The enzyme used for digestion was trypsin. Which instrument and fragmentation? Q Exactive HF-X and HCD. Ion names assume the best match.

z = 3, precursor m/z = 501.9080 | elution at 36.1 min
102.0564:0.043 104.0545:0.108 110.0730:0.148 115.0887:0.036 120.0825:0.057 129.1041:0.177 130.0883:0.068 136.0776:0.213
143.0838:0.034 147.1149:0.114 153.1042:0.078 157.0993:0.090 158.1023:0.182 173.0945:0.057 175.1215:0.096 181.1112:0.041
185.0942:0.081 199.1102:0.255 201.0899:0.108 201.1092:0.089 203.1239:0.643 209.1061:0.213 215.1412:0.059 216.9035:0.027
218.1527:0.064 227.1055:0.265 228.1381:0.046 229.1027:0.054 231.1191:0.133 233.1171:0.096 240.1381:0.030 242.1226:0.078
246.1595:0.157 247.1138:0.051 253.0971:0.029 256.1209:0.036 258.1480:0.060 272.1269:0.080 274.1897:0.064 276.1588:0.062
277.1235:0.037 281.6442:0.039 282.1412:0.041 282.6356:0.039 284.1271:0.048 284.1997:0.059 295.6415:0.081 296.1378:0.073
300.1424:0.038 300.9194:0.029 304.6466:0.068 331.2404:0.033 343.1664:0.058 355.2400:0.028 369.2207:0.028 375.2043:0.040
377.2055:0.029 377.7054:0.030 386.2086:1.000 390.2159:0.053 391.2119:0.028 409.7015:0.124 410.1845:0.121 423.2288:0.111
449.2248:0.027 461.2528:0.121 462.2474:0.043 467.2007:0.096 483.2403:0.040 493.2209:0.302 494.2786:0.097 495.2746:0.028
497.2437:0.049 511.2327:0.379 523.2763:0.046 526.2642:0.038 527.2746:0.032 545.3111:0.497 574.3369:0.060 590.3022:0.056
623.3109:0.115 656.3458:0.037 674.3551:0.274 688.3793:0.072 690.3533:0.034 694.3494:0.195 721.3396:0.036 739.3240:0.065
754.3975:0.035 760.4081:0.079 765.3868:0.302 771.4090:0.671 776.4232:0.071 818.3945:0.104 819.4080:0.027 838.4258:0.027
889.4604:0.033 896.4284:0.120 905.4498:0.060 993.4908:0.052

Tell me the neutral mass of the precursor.
The expression (m/z − 1.00728) × 3 evaluates to 1502.702 Da.

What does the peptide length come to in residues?
A total of 14 residues.

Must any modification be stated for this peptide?
Modifications to report: none.

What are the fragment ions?
147.1149,y1
276.1588,y2
423.2288,y3
623.3109,y5
694.3494,y6
765.3868,y7
896.4284,y8
993.4908,y9
497.2437,y9^2
209.1061,b2
296.1378,b3
410.1845,b4
511.2327,b5
256.1209,b5^2
304.6466,b6^2
739.3240,b7
129.1041,y1-H2O
130.0883,y1-NH3
258.1480,y2-H2O
493.2209,b5-H2O
247.1138,b5-H2O^2
295.6415,b6-H2O^2
181.1112,a2
483.2403,a5
272.1269,int(AAE)
300.1424,int(PMA)
343.1664,int(AAEA)
102.0564,Imm-E
104.0545,Imm-M
110.0730,Imm-H
120.0825,Imm-F

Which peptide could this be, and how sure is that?
#1 HASNTPMAAEAFEK - 99%
Apparently also in the isolation window: MVPEGIEAR (2+), giving y1 175.1215, b2 231.1191, y2 246.1595, y3 375.2043, y5 545.3111, y6 674.3551, y7 771.4090